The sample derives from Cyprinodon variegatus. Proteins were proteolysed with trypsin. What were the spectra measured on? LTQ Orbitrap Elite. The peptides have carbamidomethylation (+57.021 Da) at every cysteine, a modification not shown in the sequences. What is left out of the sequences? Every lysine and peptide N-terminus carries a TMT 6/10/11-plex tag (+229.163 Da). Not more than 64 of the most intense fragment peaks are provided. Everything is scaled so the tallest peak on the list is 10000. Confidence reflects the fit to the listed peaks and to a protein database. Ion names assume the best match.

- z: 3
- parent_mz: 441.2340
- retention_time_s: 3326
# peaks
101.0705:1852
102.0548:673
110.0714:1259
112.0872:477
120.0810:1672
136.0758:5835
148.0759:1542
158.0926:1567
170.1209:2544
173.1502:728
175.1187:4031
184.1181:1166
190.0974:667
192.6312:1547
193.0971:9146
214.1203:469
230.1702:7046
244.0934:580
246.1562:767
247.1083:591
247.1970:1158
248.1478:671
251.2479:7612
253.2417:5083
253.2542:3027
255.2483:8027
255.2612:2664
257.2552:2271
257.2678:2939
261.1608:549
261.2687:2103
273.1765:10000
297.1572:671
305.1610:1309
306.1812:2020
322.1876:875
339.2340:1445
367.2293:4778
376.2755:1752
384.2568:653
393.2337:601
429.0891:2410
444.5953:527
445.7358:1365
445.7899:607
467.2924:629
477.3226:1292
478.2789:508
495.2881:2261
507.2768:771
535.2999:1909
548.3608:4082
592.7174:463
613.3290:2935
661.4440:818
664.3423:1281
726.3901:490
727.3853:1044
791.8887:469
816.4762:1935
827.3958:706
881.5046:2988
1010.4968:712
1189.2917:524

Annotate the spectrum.
175.1187 y1, 322.1876 y2, 478.2789 y4, 535.2999 y5, 664.3423 y6, 367.2293 b1, 184.1181 b1++, 495.2881 b2, 248.1478 b2++, 158.0926 y1-NH3, 305.1610 y2-NH3, 339.2340 a1, 467.2924 a2, 214.1203 GGV internal, 244.0934 EGG internal, 101.0705 immonium Q, 102.0548 immonium E, 110.0714 immonium H, 112.0872 immonium R-NH3, 120.0810 immonium F, 136.0758 immonium Y, 230.1702 whole tag

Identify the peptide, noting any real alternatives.
HQYEGGVFR (confident)

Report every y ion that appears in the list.
y1, y2, y4, y5 and y6.

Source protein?
Uridine 5'-monophosphate synthase (A0A3Q2DVQ9), residues 328 to 336.

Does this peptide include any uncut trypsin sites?
No.

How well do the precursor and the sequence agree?
Theory gives m/z 441.2332; the error is then +1.8 ppm.